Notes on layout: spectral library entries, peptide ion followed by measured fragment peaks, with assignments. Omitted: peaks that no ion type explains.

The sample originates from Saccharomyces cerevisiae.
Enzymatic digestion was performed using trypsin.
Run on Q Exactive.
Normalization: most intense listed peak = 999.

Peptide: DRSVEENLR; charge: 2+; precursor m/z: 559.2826
84.045 <56> [E-H2O immonium] 86.097 <598> [L/I immonium] 87.055 <40> [N immonium] 88.039 <42> [a1]
102.055 <58> [E immonium] 112.087 <95> [R-NH3 immonium] 157.108 <26> [y1-H2O] 158.092 <95> [y1-NH3]
175.118 <398> [y1] 244.092 <16> [internal-EN] 255.108 <239> [b2-NH3] 271.175 <50> [y2-NH3]
272.135 <105> [b2] 288.202 <23> [y2] 342.138 <73> [b3-NH3] 359.165 <16> [b3]
385.219 <20> [y3-NH3] 402.245 <137> [y3] 458.234 <49> [b4] 492.762 <45> [y8-H2O 2+]
493.255 <118> [y8-NH3 2+] 501.768 <999> [y8 2+] 531.288 <143> [y4] 550.276 <146> [precursor-H2O 2+]
550.770 <246> [precursor-NH3 2+] 587.278 <136> [b5] 643.308 <52> [y5-NH3] 660.328 <173> [y5]
688.320 <21> [a6] 716.321 <136> [b6] 759.395 <139> [y6] 828.420 <24> [y7-H2O]
830.363 <234> [b7] 846.428 <359> [y7] 915.456 <108> [a8] 943.453 <99> [b8]
How sure: firm, 99%

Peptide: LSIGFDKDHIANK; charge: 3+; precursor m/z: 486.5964
110.071 <365> [H immonium] 120.081 <586> [F immonium] 129.102 <999> [y1-H2O] 130.086 <250> [y1-NH3]
131.081 <60> [y2 2+] 147.112 <298> [y1] 173.128 <602> [a2] 201.122 <303> [b2]
244.129 <134> [y2-NH3] 258.145 <58> [internal-SIG] 261.155 <157> [y2] 332.191 <154> [y3]
437.215 <84> [internal-DHIA] 572.789 <326> [y10 2+] 582.332 <79> [y5] 629.326 <78> [y11 2+]
672.839 <82> [y12 2+] 697.353 <93> [y6] 859.406 <146> [b8-NH3] 940.475 <73> [y8]
1144.554 <73> [y10]
How sure: firm, 99%

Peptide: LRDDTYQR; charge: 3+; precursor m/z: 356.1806
74.060 <155> [T immonium] 84.045 <133> [Q-NH3 immonium] 86.097 <999> [L/I immonium] 88.039 <23> [D immonium]
101.071 <50> [Q immonium] 112.087 <66> [R-NH3 immonium] 136.075 <917> [Y immonium] 157.108 <21> [y1-H2O]
158.091 <42> [y1-NH3] 175.118 <263> [y1] 233.622 <26> [y3 2+] 253.164 <76> [b2-NH3]
270.191 <68> [b2] 285.164 <18> [y2-H2O] 286.149 <223> [y2-NH3] 303.176 <550> [y2]
385.218 <62> [b3] 387.160 <45> [internal-RDD] 449.213 <18> [y3-NH3] 466.238 <330> [y3]
477.221 <21> [y7 2+] 500.243 <339> [b4] 583.278 <97> [b5-H2O] 601.290 <198> [b5]
How sure: firm, 99%